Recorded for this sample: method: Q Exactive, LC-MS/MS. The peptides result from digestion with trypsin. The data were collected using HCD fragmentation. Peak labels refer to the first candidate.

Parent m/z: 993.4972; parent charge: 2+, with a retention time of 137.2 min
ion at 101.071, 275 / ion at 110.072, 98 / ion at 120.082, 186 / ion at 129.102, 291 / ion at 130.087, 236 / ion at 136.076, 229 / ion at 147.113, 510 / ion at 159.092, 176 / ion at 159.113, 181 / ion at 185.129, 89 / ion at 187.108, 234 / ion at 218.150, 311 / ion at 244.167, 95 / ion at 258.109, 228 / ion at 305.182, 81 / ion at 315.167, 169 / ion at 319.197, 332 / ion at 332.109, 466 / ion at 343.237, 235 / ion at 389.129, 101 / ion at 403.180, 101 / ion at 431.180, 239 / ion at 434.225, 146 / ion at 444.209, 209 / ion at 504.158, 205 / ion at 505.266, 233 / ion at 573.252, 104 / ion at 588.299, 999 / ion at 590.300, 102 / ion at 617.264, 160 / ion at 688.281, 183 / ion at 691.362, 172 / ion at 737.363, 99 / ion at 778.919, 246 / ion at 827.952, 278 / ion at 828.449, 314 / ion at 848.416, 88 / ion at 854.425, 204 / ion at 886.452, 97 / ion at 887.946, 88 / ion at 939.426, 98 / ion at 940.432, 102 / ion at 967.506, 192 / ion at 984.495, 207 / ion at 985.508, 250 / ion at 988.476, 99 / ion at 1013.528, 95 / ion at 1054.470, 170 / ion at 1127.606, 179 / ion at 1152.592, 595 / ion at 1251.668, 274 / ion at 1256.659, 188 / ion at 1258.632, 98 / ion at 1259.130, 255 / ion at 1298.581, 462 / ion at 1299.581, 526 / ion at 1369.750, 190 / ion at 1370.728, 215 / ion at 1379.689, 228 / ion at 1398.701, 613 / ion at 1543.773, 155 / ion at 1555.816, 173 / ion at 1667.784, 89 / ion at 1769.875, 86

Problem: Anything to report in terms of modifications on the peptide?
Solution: No, there is none to report.

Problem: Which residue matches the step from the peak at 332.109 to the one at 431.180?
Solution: The observed gap, 99.071, agrees with the residue mass of valine (V), 99.068.

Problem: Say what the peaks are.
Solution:
147.113	y1 +K
218.150	y2 +A
319.197	y3 +T
434.225	y4 +D
588.299	y6 +PG
1127.606	y11
1256.659	y12 +E
1369.750	y13 +L
1555.816	y14 +W
827.952	y15++ +V
332.109	b3 +SED
431.180	b4 +V
1398.701	b12
129.102	y1-H2O
130.087	y1-NH3
403.180	a4
984.495	prec-H2O++
101.071	imm Q
159.092	imm W
828.449	y15++ iso1

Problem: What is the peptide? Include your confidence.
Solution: SEDVWLEAARLQPGDTAK, probability 0.99